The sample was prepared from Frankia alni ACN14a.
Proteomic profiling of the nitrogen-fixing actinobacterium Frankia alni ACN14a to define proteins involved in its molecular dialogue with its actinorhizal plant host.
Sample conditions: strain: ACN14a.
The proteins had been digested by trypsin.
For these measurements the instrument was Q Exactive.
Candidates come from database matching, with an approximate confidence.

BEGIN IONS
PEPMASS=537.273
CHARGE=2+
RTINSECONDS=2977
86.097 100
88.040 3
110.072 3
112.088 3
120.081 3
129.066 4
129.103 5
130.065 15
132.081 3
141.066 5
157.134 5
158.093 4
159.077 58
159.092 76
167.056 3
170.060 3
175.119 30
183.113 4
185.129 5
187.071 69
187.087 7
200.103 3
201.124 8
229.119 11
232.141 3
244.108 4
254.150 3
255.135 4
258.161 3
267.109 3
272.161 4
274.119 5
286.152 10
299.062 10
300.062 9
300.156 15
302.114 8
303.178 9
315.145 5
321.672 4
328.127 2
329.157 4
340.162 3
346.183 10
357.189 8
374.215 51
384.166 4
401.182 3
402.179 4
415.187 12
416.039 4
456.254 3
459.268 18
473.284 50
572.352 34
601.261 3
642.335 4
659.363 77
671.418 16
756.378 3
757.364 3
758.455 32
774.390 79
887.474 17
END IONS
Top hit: DALDWVAQR (near certain)
Mods: none; Intensity explained: 76%; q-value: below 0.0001; Source protein: Uncharacterized protein (FRAAL1164, Q0RRJ2); Taxon: Frankia alni; Order not shown by the fragments: D1-A2
What each peak is: 86.097 (Imm-L/I), 88.040 (a1), 112.088 (Imm-R-NH3), 157.134 (int. AL-CO), 158.093 (y1-NH3), 159.077 (a2), 159.092 (Imm-W), 175.119 (y1), 185.129 (int. AL), 187.071 (b2), 200.103 (int. AQ), 201.124 (int. LD-CO), 229.119 (int. LD), 272.161 (a3), 274.119 (int. DW-CO), 286.152 (y2-NH3), 300.156 (b3), 302.114 (int. DW), 303.178 (y2), 321.672 (y5-NH3²⁺), 357.189 (y3-NH3), 374.215 (y3), 401.182 (int. DWV), 415.187 (b4), 456.254 (y4-NH3), 473.284 (y4), 601.261 (b5), 642.335 (y5-NH3), 659.363 (y5), 756.378 (y6-H2O), 757.364 (y6-NH3), 774.390 (y6), 887.474 (y7)
Probably mixed in: AGWSVLINGR (2+), giving 129.066 (b2), 232.141 (y2), 315.145 (b3), 346.183 (y3), 402.179 (b4), 459.268 (y4), 572.352 (y5), 671.418 (y6), 758.455 (y7)